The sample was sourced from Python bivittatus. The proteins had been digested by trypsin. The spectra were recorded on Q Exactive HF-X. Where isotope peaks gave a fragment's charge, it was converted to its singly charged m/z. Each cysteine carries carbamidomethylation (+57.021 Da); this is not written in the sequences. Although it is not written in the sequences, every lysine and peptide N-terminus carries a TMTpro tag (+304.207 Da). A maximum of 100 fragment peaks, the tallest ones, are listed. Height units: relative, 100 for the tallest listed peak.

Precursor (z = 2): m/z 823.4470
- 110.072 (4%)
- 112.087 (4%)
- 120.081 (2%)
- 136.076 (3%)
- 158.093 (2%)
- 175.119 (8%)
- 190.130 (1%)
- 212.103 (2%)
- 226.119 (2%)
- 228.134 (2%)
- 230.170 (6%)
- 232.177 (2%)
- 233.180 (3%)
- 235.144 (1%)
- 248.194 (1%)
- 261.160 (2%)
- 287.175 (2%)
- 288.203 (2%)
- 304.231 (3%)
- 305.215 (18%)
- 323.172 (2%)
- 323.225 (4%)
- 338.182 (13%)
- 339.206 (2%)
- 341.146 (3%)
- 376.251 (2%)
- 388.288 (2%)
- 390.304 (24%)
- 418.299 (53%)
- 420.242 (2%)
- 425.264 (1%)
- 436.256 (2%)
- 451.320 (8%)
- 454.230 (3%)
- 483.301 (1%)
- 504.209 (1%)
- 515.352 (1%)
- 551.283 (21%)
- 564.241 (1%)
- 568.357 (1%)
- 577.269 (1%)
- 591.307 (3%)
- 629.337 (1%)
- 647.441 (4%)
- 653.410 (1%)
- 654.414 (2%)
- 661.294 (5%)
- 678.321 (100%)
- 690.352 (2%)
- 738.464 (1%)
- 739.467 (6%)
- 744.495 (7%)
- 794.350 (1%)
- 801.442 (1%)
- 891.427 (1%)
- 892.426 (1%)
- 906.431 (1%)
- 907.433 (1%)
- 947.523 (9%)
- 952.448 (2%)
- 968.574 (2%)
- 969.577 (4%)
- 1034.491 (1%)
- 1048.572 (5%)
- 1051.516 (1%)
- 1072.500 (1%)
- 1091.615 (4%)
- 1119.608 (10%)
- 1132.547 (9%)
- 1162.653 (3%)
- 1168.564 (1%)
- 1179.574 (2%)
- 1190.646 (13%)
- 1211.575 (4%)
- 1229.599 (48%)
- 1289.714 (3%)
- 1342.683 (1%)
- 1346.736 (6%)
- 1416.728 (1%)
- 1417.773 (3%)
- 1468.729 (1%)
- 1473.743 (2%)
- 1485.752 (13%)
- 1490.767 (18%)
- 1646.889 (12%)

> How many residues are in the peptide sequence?
It has 11 residues.

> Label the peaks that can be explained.
y1 +R (175.119), y2 +Y (338.182), y5 +PNE (678.321), y7 +LD (906.431), y8 +Q (1034.491), b1 +L (418.299), b2 +P (515.352), b6 (968.574), y1-17 (158.093), y4-17 (564.241), y5-17 (661.294), y10-17 (1211.575), b8-17 (1162.653), a1 (390.304), internal PN (212.103), internal PQ (226.119), internal PPQ (323.172), internal PNE (341.146), internal PPQL (436.256), internal PQLD (454.230), internal PNEY (504.209), internal PPQLD (551.283), R-17 immonium (112.087), Y immonium (136.076), intact tag (305.215), y7 iso1 (907.433)

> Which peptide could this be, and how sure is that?
LPPQLDPNEYR (confidence 0.99)